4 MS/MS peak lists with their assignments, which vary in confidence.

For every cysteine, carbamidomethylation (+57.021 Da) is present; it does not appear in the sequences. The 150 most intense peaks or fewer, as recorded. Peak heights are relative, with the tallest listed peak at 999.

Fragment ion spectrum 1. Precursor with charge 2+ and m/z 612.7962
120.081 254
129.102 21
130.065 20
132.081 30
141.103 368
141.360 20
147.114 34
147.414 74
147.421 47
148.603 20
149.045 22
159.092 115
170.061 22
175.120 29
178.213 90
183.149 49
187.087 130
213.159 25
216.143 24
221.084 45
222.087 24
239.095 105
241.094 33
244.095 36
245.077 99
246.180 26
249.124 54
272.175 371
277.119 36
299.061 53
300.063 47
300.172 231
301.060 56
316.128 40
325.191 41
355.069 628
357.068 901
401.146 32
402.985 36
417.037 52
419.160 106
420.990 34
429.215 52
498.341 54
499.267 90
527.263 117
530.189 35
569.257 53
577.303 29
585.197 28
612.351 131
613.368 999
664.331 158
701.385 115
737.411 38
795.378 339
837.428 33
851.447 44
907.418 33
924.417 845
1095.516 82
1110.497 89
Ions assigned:
m/z 147.11: y1 +K
m/z 246.18: y2 +V
m/z 577.30: y5 +AEM
m/z 664.33: y6 +S
m/z 795.38: y7 +M
m/z 924.42: y8 +E
m/z 1110.50: y9 +W
m/z 300.17: b2 +LW
m/z 429.22: b3 +E
m/z 129.10: y1-H2O
m/z 272.18: a2
m/z 419.16: EMSA internal
m/z 159.09: Imm-W
Best match: LWEMSAEMVK selected as M+1
Confidence: 0.99
Modified residues: none; Calculated mass: 1222.5726 Da; Residues whose order the peaks leave open: A6-M8

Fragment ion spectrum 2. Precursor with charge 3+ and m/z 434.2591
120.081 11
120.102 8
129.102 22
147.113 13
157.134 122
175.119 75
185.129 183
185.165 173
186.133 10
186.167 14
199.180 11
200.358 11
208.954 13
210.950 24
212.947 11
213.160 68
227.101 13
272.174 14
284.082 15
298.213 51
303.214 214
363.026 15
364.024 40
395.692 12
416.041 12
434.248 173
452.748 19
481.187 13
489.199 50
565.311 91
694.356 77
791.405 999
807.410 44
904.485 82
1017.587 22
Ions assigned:
m/z 175.12: y1 +R
m/z 303.21: y2 +K
m/z 565.31: y4 +FN[Deamidated]
m/z 694.36: y5 +E
m/z 791.41: y6 +P
m/z 904.49: y7 +L
m/z 452.75: y7^2
m/z 213.16: b2 +VL
m/z 185.17: a2
m/z 157.13: LA-CO internal
m/z 185.13: LA internal
m/z 227.10: PE internal
m/z 298.21: LAL internal
m/z 489.20: PEFN[Deamidated] internal
m/z 120.08: Imm-F
m/z 186.13: LA internal M+1
m/z 186.17: a2 M+1
Best match: VLALLPEFN[Deamidated]KR
Confidence: 0.98
Modified residues: deamidation on N9; Calculated mass: 1299.7551 Da; Species: Trichoplusia ni; Residues whose order the peaks leave open: V1-L2, A3-L4, F8-N9

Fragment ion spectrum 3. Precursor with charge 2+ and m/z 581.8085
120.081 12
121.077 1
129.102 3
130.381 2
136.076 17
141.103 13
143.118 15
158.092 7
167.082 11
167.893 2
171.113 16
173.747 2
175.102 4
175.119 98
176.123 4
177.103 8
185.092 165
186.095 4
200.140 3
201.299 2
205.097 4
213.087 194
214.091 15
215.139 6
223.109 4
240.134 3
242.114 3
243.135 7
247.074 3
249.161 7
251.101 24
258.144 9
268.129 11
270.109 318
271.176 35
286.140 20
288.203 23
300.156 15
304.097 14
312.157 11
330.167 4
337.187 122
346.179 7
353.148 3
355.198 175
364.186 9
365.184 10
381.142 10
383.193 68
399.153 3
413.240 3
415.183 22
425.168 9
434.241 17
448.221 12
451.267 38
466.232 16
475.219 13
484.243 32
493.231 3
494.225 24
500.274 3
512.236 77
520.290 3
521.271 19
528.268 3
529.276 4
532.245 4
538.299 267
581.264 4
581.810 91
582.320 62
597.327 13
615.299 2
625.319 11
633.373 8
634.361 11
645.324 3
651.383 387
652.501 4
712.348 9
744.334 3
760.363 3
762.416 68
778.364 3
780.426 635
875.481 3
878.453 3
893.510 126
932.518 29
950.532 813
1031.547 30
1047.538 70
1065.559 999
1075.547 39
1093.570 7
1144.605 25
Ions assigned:
m/z 175.12: y1 +R
m/z 288.20: y2 +I
m/z 451.27: y3 +Y
m/z 538.30: y4 +S
m/z 651.38: y5 +I
m/z 780.43: y6 +E
m/z 893.51: y7 +L
m/z 950.53: y8 +G
m/z 1065.56: y9 +D
m/z 213.09: b2 +PD
m/z 270.11: b3 +G
m/z 383.19: b4 +L
m/z 512.24: b5 +E
m/z 625.32: b6 +I
m/z 712.35: b7 +S
m/z 158.09: y1-NH3
m/z 271.18: y2-NH3
m/z 434.24: y3-NH3
m/z 520.29: y4-H2O
m/z 521.27: y4-NH3
m/z 633.37: y5-H2O
m/z 634.36: y5-NH3
m/z 762.42: y6-H2O
m/z 932.52: y8-H2O
m/z 365.18: b4-H2O
m/z 494.23: b5-H2O
m/z 185.09: a2
m/z 242.11: a3
m/z 355.20: a4
m/z 484.24: a5
m/z 597.33: a6
m/z 581.81: precursor^2
m/z 143.12: GL-CO internal
m/z 171.11: GL internal
m/z 215.14: LE-CO internal
m/z 223.11: SY-CO internal
m/z 243.14: LE internal
m/z 251.10: SY internal
m/z 286.14: DGL internal
m/z 300.16: GLE internal
m/z 312.16: EIS-H2O internal
m/z 330.17: EIS internal
m/z 346.18: ISY-H2O internal
m/z 364.19: ISY internal
m/z 413.24: GLEI internal
m/z 415.18: DGLE internal
m/z 493.23: EISY internal
m/z 136.08: Imm-Y
m/z 176.12: y1 M+1
m/z 186.10: a2 M+1
m/z 214.09: b2 M+1
Best match: PDGLEISYIR
Confidence: 0.99
Modified residues: none; Calculated mass: 1161.6030 Da; Species: Trichoplusia ni; Residues whose order the peaks leave open: none

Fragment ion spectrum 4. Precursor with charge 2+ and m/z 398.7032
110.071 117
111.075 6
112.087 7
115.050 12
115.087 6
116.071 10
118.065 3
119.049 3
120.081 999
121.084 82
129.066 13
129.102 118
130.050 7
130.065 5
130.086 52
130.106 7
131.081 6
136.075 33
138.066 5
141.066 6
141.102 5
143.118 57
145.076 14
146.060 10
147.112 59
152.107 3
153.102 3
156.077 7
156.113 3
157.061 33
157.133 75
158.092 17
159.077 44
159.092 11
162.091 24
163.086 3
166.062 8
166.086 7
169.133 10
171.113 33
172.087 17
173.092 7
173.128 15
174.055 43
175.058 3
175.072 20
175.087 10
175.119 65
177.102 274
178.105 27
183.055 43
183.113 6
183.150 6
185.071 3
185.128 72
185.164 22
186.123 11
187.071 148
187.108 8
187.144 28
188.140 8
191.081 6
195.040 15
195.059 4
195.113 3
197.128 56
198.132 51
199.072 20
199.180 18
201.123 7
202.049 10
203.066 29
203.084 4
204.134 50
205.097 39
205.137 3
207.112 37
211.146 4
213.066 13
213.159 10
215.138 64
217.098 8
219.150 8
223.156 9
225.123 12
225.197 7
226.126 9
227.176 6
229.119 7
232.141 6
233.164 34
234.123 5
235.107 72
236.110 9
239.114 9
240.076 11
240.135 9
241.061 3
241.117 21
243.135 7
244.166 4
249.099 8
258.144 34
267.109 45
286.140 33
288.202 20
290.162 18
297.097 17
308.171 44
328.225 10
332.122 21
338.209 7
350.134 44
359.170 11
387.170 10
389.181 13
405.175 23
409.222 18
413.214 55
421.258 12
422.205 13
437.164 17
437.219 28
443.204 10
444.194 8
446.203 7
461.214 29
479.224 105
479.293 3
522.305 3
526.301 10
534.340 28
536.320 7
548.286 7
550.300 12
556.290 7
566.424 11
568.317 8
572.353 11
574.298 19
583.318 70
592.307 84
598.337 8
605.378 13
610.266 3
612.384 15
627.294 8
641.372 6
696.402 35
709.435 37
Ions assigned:
m/z 147.11: y1 +K
m/z 204.13: y2 +G
m/z 422.21: y3 +W[Dioxidation]
m/z 479.22: y4 +G
m/z 592.31: y5 +L
m/z 205.10: b2 +GF
m/z 129.10: y1-H2O
m/z 130.09: y1-NH3
m/z 186.12: y2-H2O
m/z 187.11: y2-NH3
m/z 405.18: y3-NH3
m/z 461.21: y4-H2O
m/z 177.10: a2
m/z 143.12: LG-CO internal
m/z 171.11: LG internal
m/z 389.18: LGW[Dioxidation] internal
m/z 446.20: LGW[Dioxidation]G internal
m/z 120.08: Imm-F
m/z 159.09: Imm-W
m/z 121.08: Imm-F M+1
m/z 178.11: a2 M+1
m/z 205.14: y2 M+1
Best match: GFLGW[Dioxidation]GK
Confidence: 0.75
Runners-up: other - 0.25

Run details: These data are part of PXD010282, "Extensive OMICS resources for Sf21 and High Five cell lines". The study covers Spodoptera frugiperda and Trichoplusia ni. Peptides were generated by digestion with trypsin. Note that fragments of known charge are reported as if singly charged.